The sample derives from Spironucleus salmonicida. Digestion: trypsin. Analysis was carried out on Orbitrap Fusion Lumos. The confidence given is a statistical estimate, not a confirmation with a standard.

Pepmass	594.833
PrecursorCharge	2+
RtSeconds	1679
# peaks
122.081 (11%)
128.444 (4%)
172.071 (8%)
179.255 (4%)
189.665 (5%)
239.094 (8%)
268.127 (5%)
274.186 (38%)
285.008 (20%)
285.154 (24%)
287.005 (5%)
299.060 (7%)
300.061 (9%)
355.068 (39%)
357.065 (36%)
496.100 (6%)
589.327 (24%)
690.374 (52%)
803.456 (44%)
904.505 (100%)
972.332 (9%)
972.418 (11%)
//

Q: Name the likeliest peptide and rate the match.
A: NGLTLTSLDVR
Match probability: 99%

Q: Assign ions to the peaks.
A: 904.51 = y8, 690.37 = y6, 803.46 = y7, 274.19 = y2, 285.15 = b3, 589.33 = y5, 172.07 = b2, 268.13 = b3-NH3

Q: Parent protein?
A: Reverse transcriptase (RNA-dependent DNA polymerase) (SS50377_23221, A0A9P8RZW7), residues 671 to 681 (other genes whose proteins hold it: 2).

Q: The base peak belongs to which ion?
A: m/z 904.505 = y8; the last 8 residues (TLTSLDVR), charge 1+.

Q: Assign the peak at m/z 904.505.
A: The ion at m/z 904.505 is y8, corresponding to the last 8 residues (TLTSLDVR), charge 1+.

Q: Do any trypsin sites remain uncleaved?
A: None present.